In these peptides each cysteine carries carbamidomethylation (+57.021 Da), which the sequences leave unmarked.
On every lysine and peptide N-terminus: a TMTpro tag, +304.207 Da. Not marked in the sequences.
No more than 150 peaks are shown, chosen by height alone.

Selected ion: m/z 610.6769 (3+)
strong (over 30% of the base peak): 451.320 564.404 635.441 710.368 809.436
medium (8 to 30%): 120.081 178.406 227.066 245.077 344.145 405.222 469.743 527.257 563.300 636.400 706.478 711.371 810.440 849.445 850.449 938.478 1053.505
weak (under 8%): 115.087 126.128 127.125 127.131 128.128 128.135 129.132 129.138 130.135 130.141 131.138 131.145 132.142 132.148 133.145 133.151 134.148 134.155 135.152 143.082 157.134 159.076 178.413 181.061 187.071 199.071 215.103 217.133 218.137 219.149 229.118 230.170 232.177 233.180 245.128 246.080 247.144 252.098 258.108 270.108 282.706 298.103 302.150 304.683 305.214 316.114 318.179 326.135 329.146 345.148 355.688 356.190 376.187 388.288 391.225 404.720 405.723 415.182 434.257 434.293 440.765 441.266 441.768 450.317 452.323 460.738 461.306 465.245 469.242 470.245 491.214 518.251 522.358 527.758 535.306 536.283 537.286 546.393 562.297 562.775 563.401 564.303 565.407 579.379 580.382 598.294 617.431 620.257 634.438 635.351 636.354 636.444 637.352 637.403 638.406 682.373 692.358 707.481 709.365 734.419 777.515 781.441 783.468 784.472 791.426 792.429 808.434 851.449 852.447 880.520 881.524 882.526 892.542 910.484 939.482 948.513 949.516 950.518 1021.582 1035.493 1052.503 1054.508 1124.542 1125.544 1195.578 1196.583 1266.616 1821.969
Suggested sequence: EEFVEDAAALK
How sure: firm
Molecular formula: C70[13C]14H134N14[15N]4O26
Calculated monoisotopic mass: 1829.0068 Da
Mass error: +1.1 ppm
Bonds covered: 10 of 10
Source protein: Protein unc-45 homolog A (UNC45A, Q9H3U1)
Residues: 562-572
Precursor neutral mass: 1829.009 Da
Stretches of unproven order: none
Fragment matches: 115.087 [int. AA-CO]; 120.081 [F immonium]; 126.128 [tag reporter]; 127.125 [tag reporter]; 127.131 [tag reporter]; 128.128 [tag reporter]; 128.135 [tag reporter]; 129.132 [tag reporter]; 129.138 [tag reporter]; 130.135 [tag reporter]; 130.141 [tag reporter]; 131.138 [tag reporter]; 131.145 [tag reporter]; 132.142 [tag reporter]; 132.148 [tag reporter]; 133.145 [tag reporter]; 133.151 [tag reporter]; 134.148 [tag reporter]; 134.155 [tag reporter]; 135.152 [tag reporter]; 143.082 [int. AA]; 159.076 [int. DA-CO]; 187.071 [int. DA]; 219.149 [int. FV-CO]; 227.066 [int. ED-H2O]; 229.118 [int. VE]; 245.077 [int. ED]; 246.080 [int. ED isotope]; 247.144 [int. FV]; 258.108 [int. DAA]; 282.706 [y2^2+]; 298.103 [int. EDA-H2O]; 305.214 [whole tag]; 316.114 [int. EDA]; 326.135 [int. VED-H2O]; 329.146 [int. DAAA]; 344.145 [int. VED]; 345.148 [int. VED isotope]; 376.187 [int. EFV]; 415.182 [int. VEDA]; 434.257 [b1]; 434.293 [y1-NH3]; 451.320 [y1]; 452.323 [y1 isotope]; 491.214 [int. FVED]; 535.306 [a2]; 546.393 [y2-H2O]; 563.300 [b2]; 564.303 [b2 isotope]; 564.404 [y2]; 565.407 [y2 isotope]; 617.431 [y3-H2O]; 635.441 [y3]; 636.444 [y3 isotope]; 682.373 [a3]; 692.358 [b3-H2O]; 706.478 [y4]; 707.481 [y4 isotope]; 710.368 [b3]; 711.371 [b3 isotope]; 777.515 [y5]; 781.441 [a4]; 791.426 [b4-H2O]; 792.429 [b4-H2O isotope]; 809.436 [b4]; 810.440 [b4 isotope]; 892.542 [y6]; 910.484 [a5]; 938.478 [b5]; 939.482 [b5 isotope]; 1021.582 [y7]; 1035.493 [b6-H2O]; 1053.505 [b6]; 1054.508 [b6 isotope]; 1124.542 [b7]; 1125.544 [b7 isotope]; 1195.578 [b8]; 1196.583 [b8 isotope]; 1266.616 [b9]

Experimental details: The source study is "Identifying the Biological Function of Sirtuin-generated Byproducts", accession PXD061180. Origin (species): Homo sapiens. Sample conditions: strain: HCT116; material: cell lysate; extract: soluble fraction after 48-58 °C heat gradient; multiplexed treatments: water control, O-acetyl-ADP-ribose, ADP-ribose, nicotinamide, NAD, AMP (1 mM each). Protein cleavage by trypsin. How were the spectra acquired? On Orbitrap Fusion Lumos, using HCD.